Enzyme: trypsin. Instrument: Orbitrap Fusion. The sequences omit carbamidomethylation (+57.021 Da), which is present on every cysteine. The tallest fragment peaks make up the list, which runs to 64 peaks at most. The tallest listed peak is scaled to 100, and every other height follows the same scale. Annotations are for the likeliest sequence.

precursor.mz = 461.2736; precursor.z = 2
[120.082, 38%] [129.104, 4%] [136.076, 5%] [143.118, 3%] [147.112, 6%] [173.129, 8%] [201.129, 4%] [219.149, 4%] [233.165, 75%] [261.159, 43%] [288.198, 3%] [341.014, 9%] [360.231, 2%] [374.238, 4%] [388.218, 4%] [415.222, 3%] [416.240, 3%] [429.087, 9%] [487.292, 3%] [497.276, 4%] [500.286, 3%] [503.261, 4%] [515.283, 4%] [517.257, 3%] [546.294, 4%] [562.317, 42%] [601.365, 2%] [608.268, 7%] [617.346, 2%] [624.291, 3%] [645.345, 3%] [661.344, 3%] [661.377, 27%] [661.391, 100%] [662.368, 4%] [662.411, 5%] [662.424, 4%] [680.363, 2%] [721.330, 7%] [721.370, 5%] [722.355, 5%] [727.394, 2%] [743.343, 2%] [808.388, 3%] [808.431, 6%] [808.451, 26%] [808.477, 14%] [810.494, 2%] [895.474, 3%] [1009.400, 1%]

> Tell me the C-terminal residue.
It is lysine (K).

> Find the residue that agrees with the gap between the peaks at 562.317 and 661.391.
The gap amounts to 99.074; the matching residue is valine (V) at residue mass 99.068.

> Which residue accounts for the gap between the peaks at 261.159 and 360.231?
The interval measures 99.072 and matches valine (V), residue mass 99.068.

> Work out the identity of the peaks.
120.082 = immonium F, 147.112 = y(1), 233.165 = a(2), 261.159 = b(2), 360.231 = b(3), 374.238 = y(4), 562.317 = y(6), 661.391 = y(7), 808.451 = y(8)

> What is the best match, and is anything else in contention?
* LFVTSGGLK [probable]

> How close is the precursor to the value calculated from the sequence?
Compared with the calculated m/z (461.2738), the error amounts to -0.5 ppm.